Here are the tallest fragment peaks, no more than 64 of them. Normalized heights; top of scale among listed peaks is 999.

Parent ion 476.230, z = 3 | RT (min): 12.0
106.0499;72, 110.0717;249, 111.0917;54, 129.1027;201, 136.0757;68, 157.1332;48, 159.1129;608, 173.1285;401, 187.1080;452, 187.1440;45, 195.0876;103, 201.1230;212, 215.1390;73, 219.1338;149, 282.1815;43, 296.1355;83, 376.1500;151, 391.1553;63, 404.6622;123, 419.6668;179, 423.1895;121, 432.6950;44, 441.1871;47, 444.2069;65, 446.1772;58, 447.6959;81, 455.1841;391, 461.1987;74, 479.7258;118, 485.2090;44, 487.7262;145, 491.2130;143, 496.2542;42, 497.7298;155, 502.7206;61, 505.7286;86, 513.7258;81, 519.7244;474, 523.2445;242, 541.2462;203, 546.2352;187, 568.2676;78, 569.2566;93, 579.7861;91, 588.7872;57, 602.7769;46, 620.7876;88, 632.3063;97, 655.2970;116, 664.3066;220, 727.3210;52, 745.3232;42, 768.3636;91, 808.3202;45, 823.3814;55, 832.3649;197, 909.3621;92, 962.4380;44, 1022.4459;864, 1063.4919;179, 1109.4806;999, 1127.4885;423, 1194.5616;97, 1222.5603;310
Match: VSITGHSM(ox)GGHGALS, probable
Calculated monoisotopic mass: 1425.6671 Da
Bond coverage: 10 of 14
Protein's organism: Sordaria macrospora
Neutral mass: 1425.668 Da
Termini: one end was not made by the enzyme
Explained peaks: y1 = 106.0499, y2 = 219.1338, y8 = 745.3232, y9 = 832.3649, y10++ = 485.2090, y11++ = 513.7258, y12 = 1127.4885, y13++ = 620.7876, y14++ = 664.3066, b2 = 187.1080, b12++ = 569.2566, y2-H2O = 201.1230, y8-H2O = 727.3210, y9-CH4SO = 768.3636, y11-CH4SO = 962.4380, y12-CH4SO = 1063.4919, y12-H2O = 1109.4806, y13-H2O = 1222.5603, y13-CH4SO++ = 588.7872, y14-CH4SO++ = 632.3063, y14-H2O++ = 655.2970, b3-H2O = 282.1815, a2 = 159.1129, internal-IT-CO = 187.1440, internal-GH = 195.0876, internal-IT = 215.1390, internal-TGH = 296.1355, imm(H) = 110.0717

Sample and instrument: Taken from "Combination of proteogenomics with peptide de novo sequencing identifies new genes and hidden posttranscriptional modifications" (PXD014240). Sample source (organism): Sordaria macrospora. The sample: strain: R19027 (wild type); genotype: wild type; genome: PRJNA391581; material: mycelium; time: 7 days; medium: BMM liquid medium; method: trypsin digestion, pH 8. The peptides result from digestion with trypsin.